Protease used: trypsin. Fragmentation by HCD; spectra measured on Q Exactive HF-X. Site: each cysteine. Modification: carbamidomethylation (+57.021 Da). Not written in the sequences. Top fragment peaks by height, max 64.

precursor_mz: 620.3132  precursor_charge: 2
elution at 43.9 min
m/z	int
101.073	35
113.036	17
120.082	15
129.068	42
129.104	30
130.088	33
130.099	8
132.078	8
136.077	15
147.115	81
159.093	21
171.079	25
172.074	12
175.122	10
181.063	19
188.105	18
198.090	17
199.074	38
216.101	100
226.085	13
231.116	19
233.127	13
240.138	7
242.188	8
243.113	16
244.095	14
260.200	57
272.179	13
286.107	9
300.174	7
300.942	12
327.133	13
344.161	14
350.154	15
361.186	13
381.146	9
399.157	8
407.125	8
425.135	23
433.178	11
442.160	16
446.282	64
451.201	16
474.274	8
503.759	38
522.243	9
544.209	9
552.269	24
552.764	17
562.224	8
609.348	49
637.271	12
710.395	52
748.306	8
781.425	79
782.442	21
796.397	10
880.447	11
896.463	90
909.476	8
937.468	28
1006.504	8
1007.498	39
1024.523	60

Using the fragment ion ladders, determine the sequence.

At charge 2+, a precursor m/z of 620.3132 gives a neutral mass of 1238.612 Da.

In the y series, reading runs from the C-terminus and begins at water plus a proton (19.018):
y1 147.115: +128.097 = K
y2 260.200: +113.085 = L/I
y3 446.282: +186.082 = W
y4 609.348: +163.066 = Y
y5 710.395: +101.047 = T
y 896.463: +186.068 = a gap that fits W, or A + D, or E + G (order open)
y 1024.523: +128.060 = Q
The last y ion falls 215.10 short of MH+, which corresponds to a gap that fits N + T, or Q + S (order open)

b series, N-terminal residue first, counted from a proton (1.007):
b2 216.101: +215.094 = a gap that fits N + T, or Q + S (order open)
b3 344.161: +128.060 = Q

Together the steps give [215.094]Q[186.068]TYWLK, with each open stretch written as its mass. I and L are not distinguished.

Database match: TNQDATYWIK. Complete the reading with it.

TN accounts for the 215.094 gap (calc. 215.091).
DA accounts for the 186.068 gap (calc. 186.064).
Whole peptide: calculated 1238.593 Da, measured 1238.612.

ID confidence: high, 99%
Peak annotations:
- Imm-Q, 101.073
- y1-H2O, 129.104
- y1-NH3, 130.088
- Imm-Y, 136.077
- y1, 147.115
- Imm-W, 159.093
- a2, 188.105
- b2-H2O, 198.090
- b2-NH3, 199.074
- b2, 216.101
- y2-H2O, 242.188
- int NQ, 243.113
- int QD, 244.095
- y2, 260.200
- int WI-CO, 272.179
- int WI, 300.174
- b3-NH3, 327.133
- b3, 344.161
- int YW, 350.154
- b4-NH3, 442.160
- y3, 446.282
- int TYW, 451.201
- y8-H2O++, 503.759
- int ATYW, 522.243
- y4, 609.348
- y5, 710.395
- y7, 896.463
- y8-H2O, 1006.504
- y8-NH3, 1007.498
- y8, 1024.523
Likely interfering peptide: DSTGVCFIGER (2+, m/z 620.79): y1 175.122, y3 361.186, y4 474.274, y7 880.447, y8 937.468